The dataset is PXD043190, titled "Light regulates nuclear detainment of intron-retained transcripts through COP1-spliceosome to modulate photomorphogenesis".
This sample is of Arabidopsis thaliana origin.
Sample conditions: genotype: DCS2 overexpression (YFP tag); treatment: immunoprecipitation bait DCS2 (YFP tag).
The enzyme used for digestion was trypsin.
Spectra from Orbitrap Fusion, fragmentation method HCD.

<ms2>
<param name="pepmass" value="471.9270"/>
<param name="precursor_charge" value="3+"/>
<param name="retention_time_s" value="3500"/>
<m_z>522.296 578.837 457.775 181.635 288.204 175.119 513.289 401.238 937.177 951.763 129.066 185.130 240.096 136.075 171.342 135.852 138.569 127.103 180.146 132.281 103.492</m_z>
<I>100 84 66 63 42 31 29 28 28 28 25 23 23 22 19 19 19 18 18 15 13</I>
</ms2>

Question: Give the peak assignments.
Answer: 175.119 = y1 +R; 288.204 = y2 +I; 457.775 = y7^2+; 522.296 = y8^2+ +E; 578.837 = y9^2+ +L; 513.289 = y8-H2O^2+; 240.096 = b2-H2O

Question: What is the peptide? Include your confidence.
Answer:
1) EQLELVREEIR, near certain

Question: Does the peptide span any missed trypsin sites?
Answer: Cleavage was missed after R7, for a total of 1.